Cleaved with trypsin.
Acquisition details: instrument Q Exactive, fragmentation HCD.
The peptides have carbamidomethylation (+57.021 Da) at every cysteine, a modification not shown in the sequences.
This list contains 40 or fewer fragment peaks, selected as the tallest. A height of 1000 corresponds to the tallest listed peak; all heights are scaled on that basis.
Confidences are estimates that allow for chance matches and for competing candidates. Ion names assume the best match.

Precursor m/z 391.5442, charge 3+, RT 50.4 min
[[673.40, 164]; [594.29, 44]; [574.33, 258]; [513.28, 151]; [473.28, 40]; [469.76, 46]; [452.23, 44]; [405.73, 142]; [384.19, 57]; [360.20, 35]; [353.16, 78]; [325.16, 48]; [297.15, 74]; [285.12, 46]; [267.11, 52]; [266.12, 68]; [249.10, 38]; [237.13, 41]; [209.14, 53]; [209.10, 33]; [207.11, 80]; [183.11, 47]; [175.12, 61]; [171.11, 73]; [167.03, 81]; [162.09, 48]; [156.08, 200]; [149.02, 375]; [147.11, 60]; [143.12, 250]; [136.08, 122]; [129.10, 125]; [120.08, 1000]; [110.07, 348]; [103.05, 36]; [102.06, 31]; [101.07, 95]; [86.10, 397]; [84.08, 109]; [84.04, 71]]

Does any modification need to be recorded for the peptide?
Negative.

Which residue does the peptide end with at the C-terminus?
The residue is arginine (R).

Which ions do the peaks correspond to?
y1 +R = 175.12, y3 +NA = 360.20, y4 +I = 473.28, y5 +T = 574.33, y6 +V = 673.40, y7^2+ +H = 405.73, y9^2+ +GA = 469.76, y10^2+ +S = 513.28, a2 = 207.11, int(AH) = 209.10, int(HV-CO) = 209.14, int(HV) = 237.13, int(GAH) = 266.12, int(SGAH) = 353.16, immonium L/I = 86.10, immonium H = 110.07, immonium F = 120.08

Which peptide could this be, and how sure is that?
- FSGAHVTINAR, probability 99%